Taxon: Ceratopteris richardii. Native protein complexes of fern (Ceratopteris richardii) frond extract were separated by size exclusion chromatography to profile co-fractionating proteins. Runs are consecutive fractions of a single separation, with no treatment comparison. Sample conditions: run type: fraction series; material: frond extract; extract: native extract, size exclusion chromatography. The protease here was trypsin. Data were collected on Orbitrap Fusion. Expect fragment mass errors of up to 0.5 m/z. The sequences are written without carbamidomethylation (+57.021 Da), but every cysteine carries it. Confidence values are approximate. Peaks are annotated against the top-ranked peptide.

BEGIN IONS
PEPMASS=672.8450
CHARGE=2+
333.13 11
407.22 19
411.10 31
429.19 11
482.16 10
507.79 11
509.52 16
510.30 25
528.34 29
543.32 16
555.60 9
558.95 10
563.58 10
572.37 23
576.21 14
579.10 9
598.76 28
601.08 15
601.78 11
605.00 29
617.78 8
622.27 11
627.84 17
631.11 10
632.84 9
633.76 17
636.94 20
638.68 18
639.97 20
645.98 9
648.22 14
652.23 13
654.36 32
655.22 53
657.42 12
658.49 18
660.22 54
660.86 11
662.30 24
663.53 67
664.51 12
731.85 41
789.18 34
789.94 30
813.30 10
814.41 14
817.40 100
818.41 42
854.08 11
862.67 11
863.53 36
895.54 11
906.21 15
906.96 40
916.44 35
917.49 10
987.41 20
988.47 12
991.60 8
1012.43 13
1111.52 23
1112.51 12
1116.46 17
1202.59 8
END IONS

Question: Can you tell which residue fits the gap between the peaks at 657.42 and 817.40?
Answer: The residue matching the gap of 159.98 is cysteine (C) with carbamidomethylation, residue mass 160.03.

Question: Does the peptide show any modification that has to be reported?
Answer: No, nothing to report.

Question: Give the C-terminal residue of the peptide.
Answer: Lysine (K).

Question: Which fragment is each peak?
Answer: y3 +VSK = 333.13 | y5 +PI = 543.32 | y6 +N = 657.42 | y7 +C = 817.40 | y8 +V = 916.44 | y9 +A = 987.41 | y10 +E = 1116.46 | y10++ = 558.95 | b4 = 429.19 | b5 +V = 528.34 | b9 = 1012.43 | b10 +V = 1111.52 | b4-H2O = 411.10 | b5-H2O = 510.30 | precursor-H2O++ = 663.53 | y7 isotope = 818.41 | y8 isotope = 917.49 | y9 isotope = 988.47 | b10 isotope = 1112.51

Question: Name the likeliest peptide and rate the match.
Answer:
- EVEAVCNPIVSK (confident, 99%)